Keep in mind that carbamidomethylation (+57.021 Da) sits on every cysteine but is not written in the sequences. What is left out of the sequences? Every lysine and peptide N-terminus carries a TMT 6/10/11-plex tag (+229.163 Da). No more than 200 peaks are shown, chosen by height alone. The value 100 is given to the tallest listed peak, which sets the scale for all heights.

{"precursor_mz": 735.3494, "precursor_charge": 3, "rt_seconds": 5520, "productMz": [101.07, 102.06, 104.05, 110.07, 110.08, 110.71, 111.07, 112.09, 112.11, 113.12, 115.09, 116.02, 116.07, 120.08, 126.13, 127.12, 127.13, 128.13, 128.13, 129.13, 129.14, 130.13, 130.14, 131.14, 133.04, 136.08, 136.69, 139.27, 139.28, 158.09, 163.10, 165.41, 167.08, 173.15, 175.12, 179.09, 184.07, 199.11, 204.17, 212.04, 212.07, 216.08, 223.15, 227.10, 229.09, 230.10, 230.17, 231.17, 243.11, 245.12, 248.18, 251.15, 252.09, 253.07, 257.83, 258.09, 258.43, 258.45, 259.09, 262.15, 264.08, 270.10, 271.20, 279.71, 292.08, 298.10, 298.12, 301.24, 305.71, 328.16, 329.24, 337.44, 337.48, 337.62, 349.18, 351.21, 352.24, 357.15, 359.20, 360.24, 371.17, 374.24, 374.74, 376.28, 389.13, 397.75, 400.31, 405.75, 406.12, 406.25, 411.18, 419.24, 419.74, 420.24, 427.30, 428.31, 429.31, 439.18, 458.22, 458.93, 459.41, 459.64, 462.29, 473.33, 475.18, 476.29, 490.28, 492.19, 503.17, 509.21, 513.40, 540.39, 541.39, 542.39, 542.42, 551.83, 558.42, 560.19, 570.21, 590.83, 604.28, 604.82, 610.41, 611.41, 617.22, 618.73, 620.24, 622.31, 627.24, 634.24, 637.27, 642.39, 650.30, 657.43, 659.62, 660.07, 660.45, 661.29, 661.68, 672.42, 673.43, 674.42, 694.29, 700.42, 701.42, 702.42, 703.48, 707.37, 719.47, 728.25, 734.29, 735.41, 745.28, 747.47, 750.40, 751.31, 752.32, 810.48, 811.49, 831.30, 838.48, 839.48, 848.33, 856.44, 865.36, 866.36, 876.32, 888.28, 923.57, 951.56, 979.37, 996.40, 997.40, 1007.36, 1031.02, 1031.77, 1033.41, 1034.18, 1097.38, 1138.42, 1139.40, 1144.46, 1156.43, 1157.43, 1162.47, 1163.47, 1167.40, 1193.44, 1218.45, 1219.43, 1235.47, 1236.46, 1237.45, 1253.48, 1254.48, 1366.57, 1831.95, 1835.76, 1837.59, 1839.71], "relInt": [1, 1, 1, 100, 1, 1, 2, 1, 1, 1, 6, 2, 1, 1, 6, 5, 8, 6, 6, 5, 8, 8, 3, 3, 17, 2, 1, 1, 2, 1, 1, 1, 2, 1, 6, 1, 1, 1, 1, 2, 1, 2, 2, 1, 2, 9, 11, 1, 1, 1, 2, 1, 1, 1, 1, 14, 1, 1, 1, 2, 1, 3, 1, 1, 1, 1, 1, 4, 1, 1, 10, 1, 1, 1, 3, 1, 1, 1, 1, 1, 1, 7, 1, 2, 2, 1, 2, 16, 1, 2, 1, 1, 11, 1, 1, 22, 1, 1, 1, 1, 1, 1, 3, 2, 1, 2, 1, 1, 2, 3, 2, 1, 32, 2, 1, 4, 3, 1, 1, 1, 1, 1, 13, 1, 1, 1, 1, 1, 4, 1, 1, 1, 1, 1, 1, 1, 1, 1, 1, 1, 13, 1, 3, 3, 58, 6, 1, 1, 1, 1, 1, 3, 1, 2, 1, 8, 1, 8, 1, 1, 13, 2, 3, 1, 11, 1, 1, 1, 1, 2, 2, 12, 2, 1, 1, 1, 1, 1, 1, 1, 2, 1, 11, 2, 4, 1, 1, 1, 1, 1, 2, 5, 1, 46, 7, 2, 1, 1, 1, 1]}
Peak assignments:
y1: 175.12
y2: 262.15
y3: 349.18
y4: 509.21
y5: 637.27
y6: 694.29
y7: 751.31
y8: 865.36
y9: 996.40
y10: 1156.43
y11: 1253.48
y11(2+): 627.24
y12: 1366.57
b1: 329.24
b2: 428.31
b3: 541.39
b4: 701.42
b5: 838.48
b5(2+): 419.74
b6: 951.56
b6(2+): 476.29
b8(2+): 604.82
y1-17: 158.09
y2-17: 245.12
y4-17: 492.19
y5-17: 620.24
y8-17: 848.33
y9-17: 979.37
y10-18: 1138.42
y10-17: 1139.40
y10-17(2+): 570.21
y11-18: 1235.47
y11-17: 1236.46
y11-17(2+): 618.73
a1: 301.24
a2: 400.31
a3: 513.40
a4: 673.43
a5: 810.48
a6: 923.57
internal HL-28: 223.15
internal NGG: 229.09
internal PC-28: 230.10
internal GGQ: 243.11
internal HL: 251.15
internal PC: 258.09
internal CM-28: 264.08
internal CH-28: 270.10
internal CM: 292.08
internal CH: 298.10
internal NGGQ: 357.15
internal LPC: 371.17
internal PCM: 389.13
internal CMN: 406.12
internal ICH: 411.18
internal PCMN: 503.17
internal PCMNG: 560.19
internal PCMNGG: 617.22
imm Q: 101.07
imm M: 104.05
imm H: 110.07
imm R-17: 112.09
imm C(cam): 133.04
whole tag: 230.17
reporter ion: 126.13
reporter ion: 127.12
reporter ion: 127.13
reporter ion: 128.13
reporter ion: 128.13
reporter ion: 129.13
reporter ion: 129.14
reporter ion: 130.13
reporter ion: 130.14
reporter ion: 131.14
imm H M+1: 111.07
whole tag M+1: 231.17
internal PC M+1: 259.09
b5(2+) M+1: 420.24
b2 M+1: 429.31
a4 M+1: 674.42
b4 M+1: 702.42
y7 M+1: 752.32
a5 M+1: 811.49
b5 M+1: 839.48
y8 M+1: 866.36
y9 M+1: 997.40
y10 M+1: 1157.43
y11-17 M+1: 1237.45
y11 M+1: 1254.48
What it could be:
1) VVICHLPCMNGGQCSSR [very high]
Chemical formula: C86[13C]4H151N28[15N]O27S4
Error: -2.6 ppm
Explained intensity: 79%
Bonds covered: 16 of 16
Protein match: Latent-transforming growth factor beta-binding protein 1 (Ltbp1, Q8CG19)
Organism: Mus musculus
Neutral mass: 2203.026 Da
Residues the ladder does not order: none

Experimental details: The sample was sourced from Mus musculus. Sample details: material: primary lung fibroblasts; tmt channels: control, hypoosmotic, hyperosmotic, low temperature, high temperature (duplicates) mixed in one run. Digestion protease: trypsin. These are HCD spectra acquired on Q Exactive.